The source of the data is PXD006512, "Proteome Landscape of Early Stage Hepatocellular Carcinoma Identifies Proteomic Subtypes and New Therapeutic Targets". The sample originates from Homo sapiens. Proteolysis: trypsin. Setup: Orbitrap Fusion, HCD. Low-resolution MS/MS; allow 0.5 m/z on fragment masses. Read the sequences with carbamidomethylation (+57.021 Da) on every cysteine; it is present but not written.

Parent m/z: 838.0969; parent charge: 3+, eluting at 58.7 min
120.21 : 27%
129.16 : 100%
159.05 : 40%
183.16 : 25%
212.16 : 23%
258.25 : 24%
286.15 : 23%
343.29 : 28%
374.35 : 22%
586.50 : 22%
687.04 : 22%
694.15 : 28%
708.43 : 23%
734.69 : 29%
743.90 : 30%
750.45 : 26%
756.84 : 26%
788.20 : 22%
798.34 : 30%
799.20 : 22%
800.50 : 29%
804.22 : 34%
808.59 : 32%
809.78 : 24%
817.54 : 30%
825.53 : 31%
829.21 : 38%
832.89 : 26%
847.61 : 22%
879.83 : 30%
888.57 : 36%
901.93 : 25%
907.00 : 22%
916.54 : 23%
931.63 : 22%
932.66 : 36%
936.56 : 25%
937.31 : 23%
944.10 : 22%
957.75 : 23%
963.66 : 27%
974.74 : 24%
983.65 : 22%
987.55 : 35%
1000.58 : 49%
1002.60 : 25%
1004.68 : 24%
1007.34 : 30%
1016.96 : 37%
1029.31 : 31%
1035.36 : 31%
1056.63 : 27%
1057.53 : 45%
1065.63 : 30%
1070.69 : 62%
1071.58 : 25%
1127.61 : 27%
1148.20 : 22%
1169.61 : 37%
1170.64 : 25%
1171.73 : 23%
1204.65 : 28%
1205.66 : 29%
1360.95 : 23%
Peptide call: TLQENNHRLSDSIAATSELERK
Probability correct: 30%
Other candidates: none of these (70%)
Neutral mass: 2511.269 Da
Assignments:
1004.68  y9
1204.65  y11
907.00  y16++
343.29  b3
129.16  y1-H2O
286.15  y2-NH3
916.54  y8-NH3
987.55  y9-NH3